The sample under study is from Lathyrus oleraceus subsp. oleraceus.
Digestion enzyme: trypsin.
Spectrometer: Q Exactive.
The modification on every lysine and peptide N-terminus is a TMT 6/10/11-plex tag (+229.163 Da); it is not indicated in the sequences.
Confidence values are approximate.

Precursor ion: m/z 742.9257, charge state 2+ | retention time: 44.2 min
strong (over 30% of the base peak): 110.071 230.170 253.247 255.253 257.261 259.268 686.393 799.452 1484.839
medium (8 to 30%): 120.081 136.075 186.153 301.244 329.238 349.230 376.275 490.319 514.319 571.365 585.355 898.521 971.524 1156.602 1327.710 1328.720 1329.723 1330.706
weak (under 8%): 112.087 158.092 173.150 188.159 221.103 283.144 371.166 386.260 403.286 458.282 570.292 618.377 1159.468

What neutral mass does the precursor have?
1483.837 Da, i.e. (m/z − 1.00728) × 2.

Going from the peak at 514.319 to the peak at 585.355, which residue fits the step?
Delta = 71.036; match: alanine (A) (residue mass 71.037).

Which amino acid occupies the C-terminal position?
R, that is, arginine.

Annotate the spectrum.
immonium R-17 112.087
y1-17 158.092
intact tag 230.170
a1 301.244
b1 329.238
b2 386.260
b3 514.319
y6-17 570.292
b4 585.355
y7 686.393
b6 799.452
b7 898.521
y10 971.524
y12 1156.602
precursor 1484.839

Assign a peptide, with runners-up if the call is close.
VGQAVDVVGQAGR [0.99]

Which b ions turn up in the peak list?
b1, b2, b3, b4, b6 and b7.

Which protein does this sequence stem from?
26S proteasome non-ATPase regulatory subunit 2 homolog (KIW84_073756, A0A9D4VQC8, Pisum sativum), residues 823 to 835.